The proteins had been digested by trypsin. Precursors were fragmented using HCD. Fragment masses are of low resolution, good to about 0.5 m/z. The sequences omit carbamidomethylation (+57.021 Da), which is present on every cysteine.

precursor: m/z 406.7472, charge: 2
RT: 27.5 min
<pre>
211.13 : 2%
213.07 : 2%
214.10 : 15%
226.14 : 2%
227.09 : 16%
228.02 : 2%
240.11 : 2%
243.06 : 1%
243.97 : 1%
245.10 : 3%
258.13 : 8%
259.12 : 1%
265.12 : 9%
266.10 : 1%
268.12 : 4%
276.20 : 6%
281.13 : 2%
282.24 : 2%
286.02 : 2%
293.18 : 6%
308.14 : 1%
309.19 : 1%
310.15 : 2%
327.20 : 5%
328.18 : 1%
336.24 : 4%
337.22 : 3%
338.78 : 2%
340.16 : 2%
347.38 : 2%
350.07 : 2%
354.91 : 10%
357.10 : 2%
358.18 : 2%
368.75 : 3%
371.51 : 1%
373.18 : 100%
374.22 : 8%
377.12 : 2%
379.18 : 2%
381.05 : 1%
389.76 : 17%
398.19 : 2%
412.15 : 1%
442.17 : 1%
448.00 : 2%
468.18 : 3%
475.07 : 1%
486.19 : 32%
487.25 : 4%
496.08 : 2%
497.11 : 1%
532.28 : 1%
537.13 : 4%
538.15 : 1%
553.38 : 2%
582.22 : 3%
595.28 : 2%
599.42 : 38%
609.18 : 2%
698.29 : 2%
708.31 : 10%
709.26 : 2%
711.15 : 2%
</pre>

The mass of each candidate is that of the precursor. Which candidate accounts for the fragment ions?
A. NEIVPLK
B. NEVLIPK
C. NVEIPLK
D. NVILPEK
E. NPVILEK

NVILPEK, candidate D. The b and y ion matches total 5 for A, 4 for B, 6 for C, 10 for D and 4 for E.

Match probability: 99%
Fragment assignments: 276.20: y2, 373.18: y3, 486.19: y4, 599.42: y5, 698.29: y6, 214.10: b2, 327.20: b3, 258.13: y2-H2O, 468.18: y4-H2O, 374.22: y3+i, 487.25: y4+i